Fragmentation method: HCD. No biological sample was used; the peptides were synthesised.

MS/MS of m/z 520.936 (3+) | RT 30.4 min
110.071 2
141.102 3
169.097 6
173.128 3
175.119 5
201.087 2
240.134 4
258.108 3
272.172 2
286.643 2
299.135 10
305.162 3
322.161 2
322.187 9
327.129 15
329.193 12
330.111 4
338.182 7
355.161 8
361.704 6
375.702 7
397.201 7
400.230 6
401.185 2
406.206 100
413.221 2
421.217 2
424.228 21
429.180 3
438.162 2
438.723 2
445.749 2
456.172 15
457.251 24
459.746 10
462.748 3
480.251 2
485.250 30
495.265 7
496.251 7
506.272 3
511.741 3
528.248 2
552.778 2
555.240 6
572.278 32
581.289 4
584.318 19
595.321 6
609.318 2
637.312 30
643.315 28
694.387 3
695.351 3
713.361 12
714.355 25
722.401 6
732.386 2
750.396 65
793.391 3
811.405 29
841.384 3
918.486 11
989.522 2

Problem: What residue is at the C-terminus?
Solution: Arginine, written R.

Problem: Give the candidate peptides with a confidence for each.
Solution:
1. SLHPAMLPAADGAGPR - 99%

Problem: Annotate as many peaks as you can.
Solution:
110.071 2 imm H
141.102 3 internal-PA-CO
169.097 6 internal-PA
173.128 3 a2
175.119 5 y1
201.087 2 ?
240.134 4 internal-PAA
258.108 3 internal-AAD
272.172 2 y2
286.643 2 y6(2+)
299.135 10 ?
305.162 3 ?
322.161 2 y7(2+)
322.187 9 ?
327.129 15 ?
329.193 12 y3
330.111 4 ?
338.182 7 b3
355.161 8 internal-PAAD
361.704 6 ?
375.702 7 b7(2+)
397.201 7 y9-H2O(2+)
400.230 6 y4
401.185 2 ?
406.206 100 y9(2+)
413.221 2 internal-PAML
421.217 2 ?
424.228 21 b8(2+)
429.180 3 ?
438.162 2 ?
438.723 2 ?
445.749 2 ?
456.172 15 ?
457.251 24 y5
459.746 10 b9(2+)
462.748 3 y10(2+)
480.251 2 ?
485.250 30 ?
495.265 7 b10(2+)
496.251 7 ?
506.272 3 b5
511.741 3 ?
528.248 2 ?
552.778 2 b11(2+)
555.240 6 ?
572.278 32 y6
581.289 4 b12(2+)
584.318 19 ?
595.321 6 ?
609.318 2 a6
637.312 30 b6
643.315 28 y7
694.387 3 ?
695.351 3 ?
713.361 12 ?
714.355 25 y8
722.401 6 a7
732.386 2 b7-H2O
750.396 65 b7
793.391 3 y9-H2O
811.405 29 y9
841.384 3 ?
918.486 11 b9
989.522 2 b10

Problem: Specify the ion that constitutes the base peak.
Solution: What appears at m/z 406.206 is y9(2+), namely the last 9 residues (PAADGAGPR), charge 2+.

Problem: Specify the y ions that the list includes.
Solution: y1, y2, y3, y4, y5, y6, y7, y8, y9 and y10.

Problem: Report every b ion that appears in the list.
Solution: b3, b5, b6, b7, b8, b9, b10, b11 and b12.